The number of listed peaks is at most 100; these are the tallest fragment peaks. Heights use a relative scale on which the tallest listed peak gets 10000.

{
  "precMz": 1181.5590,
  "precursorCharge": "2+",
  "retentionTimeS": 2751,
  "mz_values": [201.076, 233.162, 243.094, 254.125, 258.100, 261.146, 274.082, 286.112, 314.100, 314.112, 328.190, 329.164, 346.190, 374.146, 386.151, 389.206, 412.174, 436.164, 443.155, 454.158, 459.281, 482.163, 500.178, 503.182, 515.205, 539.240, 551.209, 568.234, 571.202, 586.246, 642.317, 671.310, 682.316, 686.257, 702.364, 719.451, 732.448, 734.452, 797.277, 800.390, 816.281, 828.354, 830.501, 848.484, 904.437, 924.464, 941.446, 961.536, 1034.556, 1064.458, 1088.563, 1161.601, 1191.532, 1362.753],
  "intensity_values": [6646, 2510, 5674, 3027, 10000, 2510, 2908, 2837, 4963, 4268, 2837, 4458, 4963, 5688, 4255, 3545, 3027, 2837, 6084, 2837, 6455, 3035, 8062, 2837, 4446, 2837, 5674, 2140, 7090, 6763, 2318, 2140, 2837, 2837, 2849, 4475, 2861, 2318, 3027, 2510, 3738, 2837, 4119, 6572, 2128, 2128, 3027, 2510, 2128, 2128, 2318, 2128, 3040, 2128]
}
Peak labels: 719.451: y6 | 848.484: y7 | 1362.753: y12 | 314.112: b3 | 443.155: b4 | 500.178: b5 | 482.163: b5-H2O
Proposed peptide: C[+39.9949]VAEGANMPSSNEAIELFLQAK [0.40]

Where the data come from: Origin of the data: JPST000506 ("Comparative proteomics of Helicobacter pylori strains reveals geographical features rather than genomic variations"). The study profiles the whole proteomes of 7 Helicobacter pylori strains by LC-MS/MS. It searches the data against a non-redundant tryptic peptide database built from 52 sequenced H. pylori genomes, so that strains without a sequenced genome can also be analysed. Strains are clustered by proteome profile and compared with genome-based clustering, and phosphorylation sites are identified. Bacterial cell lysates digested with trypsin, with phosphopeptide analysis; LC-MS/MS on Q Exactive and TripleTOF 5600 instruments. Conditions of this sample: organism: Helicobacter pylori. Proteolysis was carried out with trypsin.